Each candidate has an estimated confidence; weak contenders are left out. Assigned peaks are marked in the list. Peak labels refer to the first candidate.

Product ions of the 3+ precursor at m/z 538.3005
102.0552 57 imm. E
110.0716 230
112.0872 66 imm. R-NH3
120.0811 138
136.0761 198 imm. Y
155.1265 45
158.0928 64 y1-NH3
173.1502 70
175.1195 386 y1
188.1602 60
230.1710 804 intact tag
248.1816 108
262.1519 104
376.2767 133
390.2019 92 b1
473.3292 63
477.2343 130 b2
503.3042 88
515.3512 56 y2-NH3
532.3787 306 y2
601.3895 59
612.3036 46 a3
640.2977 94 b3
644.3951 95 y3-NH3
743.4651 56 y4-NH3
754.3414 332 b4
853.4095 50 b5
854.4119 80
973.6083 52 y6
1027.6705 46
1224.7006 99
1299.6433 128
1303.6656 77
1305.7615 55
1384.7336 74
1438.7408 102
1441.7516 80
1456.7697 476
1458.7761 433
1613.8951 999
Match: [TMT6plex]-C[Carbamidomethyl]SYNVVEK[TMT6plex]R [0.99]
Modifications: a TMT 6/10/11-plex tag on the N-terminus, carbamidomethylation on C1 and a TMT 6/10/11-plex tag on K8
Calculated mass: 1611.8809 Da
Mass error: -0.7 ppm
Intensity explained: 43%
Bonds covered: 7 of 8
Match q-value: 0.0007
Observed mass: 1611.880 Da

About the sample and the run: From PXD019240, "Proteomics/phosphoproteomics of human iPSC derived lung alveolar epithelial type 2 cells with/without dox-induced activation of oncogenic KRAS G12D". The specimen is from Homo sapiens. Proteolysis: trypsin. Spectrometer: Q Exactive HF-X. Fragment peaks have been charge-reduced to 1+ wherever their charge could be determined.